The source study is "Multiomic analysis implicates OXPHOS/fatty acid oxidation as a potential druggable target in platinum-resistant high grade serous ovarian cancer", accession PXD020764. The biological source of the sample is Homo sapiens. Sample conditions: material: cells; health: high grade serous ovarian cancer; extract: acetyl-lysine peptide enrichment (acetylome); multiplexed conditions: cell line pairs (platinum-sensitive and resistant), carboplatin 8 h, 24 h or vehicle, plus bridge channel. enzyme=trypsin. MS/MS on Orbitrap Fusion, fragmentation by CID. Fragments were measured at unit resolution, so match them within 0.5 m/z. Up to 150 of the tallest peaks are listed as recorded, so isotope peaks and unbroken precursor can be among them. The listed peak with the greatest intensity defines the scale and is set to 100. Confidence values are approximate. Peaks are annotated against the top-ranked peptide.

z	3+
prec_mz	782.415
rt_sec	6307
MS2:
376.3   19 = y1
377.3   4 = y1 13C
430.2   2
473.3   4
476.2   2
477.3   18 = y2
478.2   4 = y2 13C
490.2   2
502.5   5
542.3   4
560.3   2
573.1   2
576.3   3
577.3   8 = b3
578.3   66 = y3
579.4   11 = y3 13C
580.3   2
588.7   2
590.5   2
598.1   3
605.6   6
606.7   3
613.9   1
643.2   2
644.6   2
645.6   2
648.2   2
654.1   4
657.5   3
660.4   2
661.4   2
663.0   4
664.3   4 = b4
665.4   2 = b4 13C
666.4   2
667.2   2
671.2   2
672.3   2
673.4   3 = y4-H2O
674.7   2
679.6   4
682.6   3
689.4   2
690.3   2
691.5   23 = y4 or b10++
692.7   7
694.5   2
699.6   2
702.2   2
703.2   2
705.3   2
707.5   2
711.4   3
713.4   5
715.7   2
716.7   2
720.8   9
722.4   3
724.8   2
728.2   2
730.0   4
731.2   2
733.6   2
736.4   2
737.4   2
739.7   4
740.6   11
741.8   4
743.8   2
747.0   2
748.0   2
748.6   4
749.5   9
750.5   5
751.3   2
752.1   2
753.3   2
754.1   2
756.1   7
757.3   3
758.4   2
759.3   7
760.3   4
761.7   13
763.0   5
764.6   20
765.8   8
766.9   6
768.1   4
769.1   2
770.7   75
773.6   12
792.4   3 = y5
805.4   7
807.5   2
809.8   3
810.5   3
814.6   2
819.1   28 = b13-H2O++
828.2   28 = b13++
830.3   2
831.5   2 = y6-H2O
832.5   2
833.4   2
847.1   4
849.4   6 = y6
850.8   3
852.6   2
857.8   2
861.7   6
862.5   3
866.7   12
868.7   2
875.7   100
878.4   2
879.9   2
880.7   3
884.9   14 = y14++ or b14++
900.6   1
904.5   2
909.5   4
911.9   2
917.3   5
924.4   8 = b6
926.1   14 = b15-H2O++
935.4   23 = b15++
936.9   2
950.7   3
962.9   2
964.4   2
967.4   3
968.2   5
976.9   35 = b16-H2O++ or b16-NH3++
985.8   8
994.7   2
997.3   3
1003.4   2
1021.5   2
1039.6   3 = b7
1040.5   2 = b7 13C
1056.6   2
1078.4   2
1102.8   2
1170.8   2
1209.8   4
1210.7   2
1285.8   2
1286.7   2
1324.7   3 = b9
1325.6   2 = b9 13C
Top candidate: [+229.1629]-EAFSLFDK[+42.0106]DGDGTITTK[+229.1629] (very strong)
Molecular formula: C99[13C]8H167N21[15N]2O35 | Bonds covered: 11 of 16 | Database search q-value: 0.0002 | Protein: Calmodulin-1 (CALM1, P0DP23) | Residues: 15-31 | Species: Homo sapiens | Residues the ladder does not order: E1-F3, L5-F6, K8-D9, G10-D11